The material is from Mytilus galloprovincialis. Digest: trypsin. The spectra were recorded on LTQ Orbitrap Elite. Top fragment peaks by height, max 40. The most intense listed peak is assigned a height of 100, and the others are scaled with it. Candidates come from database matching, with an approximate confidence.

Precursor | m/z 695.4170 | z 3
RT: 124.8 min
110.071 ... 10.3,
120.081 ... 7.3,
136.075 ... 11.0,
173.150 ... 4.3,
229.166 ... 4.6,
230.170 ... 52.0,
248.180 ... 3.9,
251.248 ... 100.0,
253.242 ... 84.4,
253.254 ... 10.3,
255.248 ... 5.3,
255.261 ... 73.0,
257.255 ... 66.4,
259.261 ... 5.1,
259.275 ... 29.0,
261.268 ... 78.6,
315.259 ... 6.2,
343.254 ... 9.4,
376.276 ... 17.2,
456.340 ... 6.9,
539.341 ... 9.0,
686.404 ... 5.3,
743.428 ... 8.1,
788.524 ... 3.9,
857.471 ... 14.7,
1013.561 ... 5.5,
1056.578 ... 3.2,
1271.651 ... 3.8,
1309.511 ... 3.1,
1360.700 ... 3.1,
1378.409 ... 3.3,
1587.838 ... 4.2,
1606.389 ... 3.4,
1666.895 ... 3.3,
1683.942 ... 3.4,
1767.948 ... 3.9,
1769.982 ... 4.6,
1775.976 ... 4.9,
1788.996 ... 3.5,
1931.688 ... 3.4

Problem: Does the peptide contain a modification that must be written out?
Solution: Yes, it is modified: a TMT 6/10/11-plex tag on the N-terminus, a TMT 6/10/11-plex tag on K3 and a TMT 6/10/11-plex tag on K12.

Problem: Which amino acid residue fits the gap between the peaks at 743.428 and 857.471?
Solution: The two peaks differ by 114.043; this matches asparagine (N), residue mass 114.043.

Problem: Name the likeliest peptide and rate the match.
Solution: (+229.16)-ILK(+229.16)EEGVNGFYK(+229.16) (prob. 99%)

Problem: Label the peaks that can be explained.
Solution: 230.170: whole tag, 376.276: y1, 857.471: y5, 136.075: immonium Y, 343.254: b1, 539.341: y2, 743.428: y4, 120.081: immonium F, 456.340: b2, 315.259: a1, 1013.561: y7, 686.404: y3, 1271.651: y9

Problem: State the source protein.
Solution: Solute carrier family 25 (Mitochondrial phosphate transporter), member 3 (MGAL_10B006256, A0A8B6FIW7), residues 233 to 244.